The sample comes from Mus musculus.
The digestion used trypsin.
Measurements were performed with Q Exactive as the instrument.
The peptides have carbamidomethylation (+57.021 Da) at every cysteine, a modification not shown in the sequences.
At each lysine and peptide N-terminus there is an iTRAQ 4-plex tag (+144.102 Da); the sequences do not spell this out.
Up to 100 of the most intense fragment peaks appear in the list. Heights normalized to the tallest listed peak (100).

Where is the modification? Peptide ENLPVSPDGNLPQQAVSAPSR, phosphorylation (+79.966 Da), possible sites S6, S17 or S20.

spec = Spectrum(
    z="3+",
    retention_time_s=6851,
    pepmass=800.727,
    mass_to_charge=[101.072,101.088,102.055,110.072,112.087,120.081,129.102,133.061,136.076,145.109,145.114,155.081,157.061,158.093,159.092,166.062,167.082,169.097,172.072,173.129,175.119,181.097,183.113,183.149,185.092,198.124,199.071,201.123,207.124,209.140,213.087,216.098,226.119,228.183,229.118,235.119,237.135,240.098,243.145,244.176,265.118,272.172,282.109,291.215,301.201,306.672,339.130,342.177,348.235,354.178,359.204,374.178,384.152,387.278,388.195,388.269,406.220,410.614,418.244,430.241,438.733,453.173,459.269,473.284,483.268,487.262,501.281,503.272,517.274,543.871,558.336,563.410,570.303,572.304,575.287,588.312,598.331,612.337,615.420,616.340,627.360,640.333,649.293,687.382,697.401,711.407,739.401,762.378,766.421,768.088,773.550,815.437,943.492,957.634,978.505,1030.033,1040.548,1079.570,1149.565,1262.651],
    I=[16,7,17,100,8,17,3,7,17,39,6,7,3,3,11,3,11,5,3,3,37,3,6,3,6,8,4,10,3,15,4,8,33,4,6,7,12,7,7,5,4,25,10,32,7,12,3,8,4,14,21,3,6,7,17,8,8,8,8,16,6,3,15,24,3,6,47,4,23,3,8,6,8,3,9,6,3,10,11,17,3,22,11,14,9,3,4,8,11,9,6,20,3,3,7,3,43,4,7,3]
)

When tested against y5 at 517.274, y8 at 815.437 and y10 at 1040.548, the placement at S6 holds and the placement at S17 does not. Supporting ion data: y3 at 359.204, y5 at 517.274 and y10 at 1040.548. Fit: S6, not S20. The position is S6, as in ENLPVS[+79.9663]PDGNLPQQAVSAPSR.

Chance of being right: 0.99
Peaks accounted for: 501.281 [b3]; 1040.548 [y10]; 145.109 [tag ion]; 175.119 [y1]; 473.284 [a3]; 517.274 [y5]; 359.204 [y3]; 815.437 [y8]; 616.340 [y6]; 102.055 [imm E]; 388.195 [b2]; 101.072 [imm Q]; 430.241 [y4]; 687.382 [y7]; 354.178 [internal PQQ]; 766.421 [b6-H3PO4]; 697.401 [b5]; 342.177 [y3-NH3]; 112.087 [imm R-NH3]; 978.505 [b8-H3PO4]; 1149.565 [b10-H3PO4]; 384.152 [internal PDGN]; 598.331 [b4]; 158.093 [y1-NH3]; 483.268 [b3-H2O]; 943.492 [y9]; 1262.651 [b11-H3PO4]